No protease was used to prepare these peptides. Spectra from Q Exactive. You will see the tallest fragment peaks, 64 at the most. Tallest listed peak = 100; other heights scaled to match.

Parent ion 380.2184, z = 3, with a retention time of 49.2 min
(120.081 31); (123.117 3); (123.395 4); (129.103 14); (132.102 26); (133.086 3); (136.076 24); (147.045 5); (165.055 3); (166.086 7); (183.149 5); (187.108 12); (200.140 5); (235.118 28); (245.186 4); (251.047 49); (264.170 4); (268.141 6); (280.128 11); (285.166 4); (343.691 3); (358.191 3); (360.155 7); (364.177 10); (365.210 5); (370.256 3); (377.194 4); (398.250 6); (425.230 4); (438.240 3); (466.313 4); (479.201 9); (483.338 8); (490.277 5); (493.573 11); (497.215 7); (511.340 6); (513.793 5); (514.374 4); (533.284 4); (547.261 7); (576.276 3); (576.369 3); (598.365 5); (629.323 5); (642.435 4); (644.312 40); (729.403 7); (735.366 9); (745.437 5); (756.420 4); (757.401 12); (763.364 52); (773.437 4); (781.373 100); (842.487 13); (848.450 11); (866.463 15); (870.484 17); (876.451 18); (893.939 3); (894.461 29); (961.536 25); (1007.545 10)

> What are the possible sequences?
HPFDQRIIL (confidence 99%)

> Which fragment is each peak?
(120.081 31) immonium F; (123.117 3) ?; (123.395 4) ?; (129.103 14) ?; (132.102 26) y1; (133.086 3) ?; (136.076 24) ?; (147.045 5) ?; (165.055 3) ?; (166.086 7) ?; (183.149 5) ?; (187.108 12) ?; (200.140 5) ?; (235.118 28) b2; (245.186 4) y2; (251.047 49) ?; (264.170 4) ?; (268.141 6) ?; (280.128 11) ?; (285.166 4) internal QR; (343.691 3) ?; (358.191 3) ?; (360.155 7) internal PFD; (364.177 10) b3-H2O; (365.210 5) ?; (370.256 3) ?; (377.194 4) ?; (398.250 6) internal QRI; (425.230 4) ?; (438.240 3) ?; (466.313 4) ?; (479.201 9) b4-H2O; (483.338 8) ?; (490.277 5) ?; (493.573 11) ?; (497.215 7) b4; (511.340 6) ?; (513.793 5) ?; (514.374 4) y4; (533.284 4) ?; (547.261 7) internal FDQR; (576.276 3) ?; (576.369 3) ?; (598.365 5) ?; (629.323 5) ?; (642.435 4) y5; (644.312 40) internal PFDQR; (729.403 7) ?; (735.366 9) ?; (745.437 5) ?; (756.420 4) ?; (757.401 12) internal PFDQRI; (763.364 52) b6-H2O; (773.437 4) ?; (781.373 100) b6; (842.487 13) ?; (848.450 11) ?; (866.463 15) a7; (870.484 17) ?; (876.451 18) b7-H2O; (893.939 3) ?; (894.461 29) b7; (961.536 25) ?; (1007.545 10) b8

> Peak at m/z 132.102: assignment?
Peak m/z 132.102 -> y1: the last residue (L), charge 1+.

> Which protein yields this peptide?
Bromodomain and WD repeat-containing protein 3 (BRWD3, Q6RI45), residues 474 to 482.

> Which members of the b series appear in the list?
b2, b4, b6, b7 and b8.

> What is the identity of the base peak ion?
m/z 781.373 is assigned as b6, that is, the first 6 residues (HPFDQR), charge 1+.